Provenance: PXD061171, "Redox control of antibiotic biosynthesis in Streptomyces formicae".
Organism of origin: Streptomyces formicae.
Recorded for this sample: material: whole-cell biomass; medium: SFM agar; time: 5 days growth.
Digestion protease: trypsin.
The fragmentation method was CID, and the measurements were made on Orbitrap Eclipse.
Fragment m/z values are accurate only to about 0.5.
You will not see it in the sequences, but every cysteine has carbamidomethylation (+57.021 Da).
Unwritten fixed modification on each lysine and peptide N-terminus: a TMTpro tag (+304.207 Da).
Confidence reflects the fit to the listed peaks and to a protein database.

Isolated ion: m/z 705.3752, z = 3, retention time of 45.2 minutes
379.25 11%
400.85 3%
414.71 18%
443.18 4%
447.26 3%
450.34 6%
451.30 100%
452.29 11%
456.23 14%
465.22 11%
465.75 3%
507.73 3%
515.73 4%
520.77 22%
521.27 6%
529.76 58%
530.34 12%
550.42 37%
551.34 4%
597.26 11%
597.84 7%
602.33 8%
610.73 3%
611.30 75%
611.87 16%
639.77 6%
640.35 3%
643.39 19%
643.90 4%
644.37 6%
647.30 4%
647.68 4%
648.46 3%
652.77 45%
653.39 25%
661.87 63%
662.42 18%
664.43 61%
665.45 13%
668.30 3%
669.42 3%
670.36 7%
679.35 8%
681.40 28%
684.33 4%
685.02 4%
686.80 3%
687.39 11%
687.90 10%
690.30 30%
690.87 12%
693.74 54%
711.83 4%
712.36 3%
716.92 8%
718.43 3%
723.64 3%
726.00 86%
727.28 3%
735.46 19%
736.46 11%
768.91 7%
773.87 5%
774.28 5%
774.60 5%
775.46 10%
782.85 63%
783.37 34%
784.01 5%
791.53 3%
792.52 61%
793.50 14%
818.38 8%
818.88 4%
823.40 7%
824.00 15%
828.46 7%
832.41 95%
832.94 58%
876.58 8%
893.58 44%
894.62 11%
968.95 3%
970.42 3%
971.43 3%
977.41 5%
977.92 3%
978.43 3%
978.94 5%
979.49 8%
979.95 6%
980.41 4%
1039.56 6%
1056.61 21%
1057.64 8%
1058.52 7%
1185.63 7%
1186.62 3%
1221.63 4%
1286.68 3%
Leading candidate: GGSHGGATEYTGANVK
ID confidence: 0.99
Not ruled out: none
Calculated monoisotopic mass: 2113.1049 Da
Error: -0.5 ppm
Bond coverage: 11 of 15
Peaks accounted for:
ion	m/z
y1+	451.30
y2+	550.42
y3+	664.43
y4+	735.46
y5+	792.52
y6+	893.58
y7+	1056.61
y8+	1185.63
y9+	1286.68
y9++	643.90
y10++	679.35
b4+	643.39
b6++	379.25
b7+	828.46
b7++	414.71
b8++	465.22
b9++	529.76
b10+	1221.63
b10++	611.30
b11++	661.87
b12++	690.30
b13++	726.00
b14++	782.85
b15++	832.41
y4-NH3+	718.43
y5-NH3+	775.46
y6-NH3+	876.58
y7-NH3+	1039.56
b8-H2O++	456.23
b9-H2O++	520.77
b12-H2O++	681.40
b13-H2O++	716.92
y1+ M+1	452.29
y2+ M+1	551.34
y3+ M+1	665.45
y5+ M+1	793.50
y6+ M+1	894.62
y7+ M+1	1057.64
y8+ M+1	1186.62